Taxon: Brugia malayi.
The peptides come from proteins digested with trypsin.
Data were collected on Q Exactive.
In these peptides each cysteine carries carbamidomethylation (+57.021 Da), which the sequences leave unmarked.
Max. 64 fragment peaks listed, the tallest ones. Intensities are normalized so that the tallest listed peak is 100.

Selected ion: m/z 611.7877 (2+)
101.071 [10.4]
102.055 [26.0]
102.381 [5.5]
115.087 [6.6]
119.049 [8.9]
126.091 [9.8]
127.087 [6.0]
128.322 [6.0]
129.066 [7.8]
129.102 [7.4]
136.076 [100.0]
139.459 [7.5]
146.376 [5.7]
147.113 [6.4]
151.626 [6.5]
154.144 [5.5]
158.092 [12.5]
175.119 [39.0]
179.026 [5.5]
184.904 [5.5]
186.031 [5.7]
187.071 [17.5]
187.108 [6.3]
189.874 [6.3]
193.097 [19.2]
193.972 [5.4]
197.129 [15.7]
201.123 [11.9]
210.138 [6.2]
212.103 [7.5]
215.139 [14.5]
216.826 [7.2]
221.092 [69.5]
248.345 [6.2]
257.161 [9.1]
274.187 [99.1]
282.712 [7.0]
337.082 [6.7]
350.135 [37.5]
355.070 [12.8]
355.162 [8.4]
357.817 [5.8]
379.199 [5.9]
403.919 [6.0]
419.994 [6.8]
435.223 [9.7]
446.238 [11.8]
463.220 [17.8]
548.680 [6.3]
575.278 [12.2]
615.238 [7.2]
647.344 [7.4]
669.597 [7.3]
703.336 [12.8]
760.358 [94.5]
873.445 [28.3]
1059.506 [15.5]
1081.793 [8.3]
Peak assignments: y1 (175.12), y2 (274.19), y4 (446.24), y5 (575.28), y6 (703.34), y7 (760.36), y8 (873.45), y10 (1059.51), b2 (221.09), b3 (350.14), b4 (463.22), y1-NH3 (158.09), y2-NH3 (257.16), a2 (193.10), a4 (435.22), int GE (187.07), Q immonium (101.07), E immonium (102.06), Y immonium (136.08)
Best candidate: YGEIGQEGDVR 99%
Molecular formula: C51H79N15O20; Explained intensity: 69%; Species: Brugia malayi; Measured neutral mass: 1221.561 Da; Stretches of unproven order: G8-D9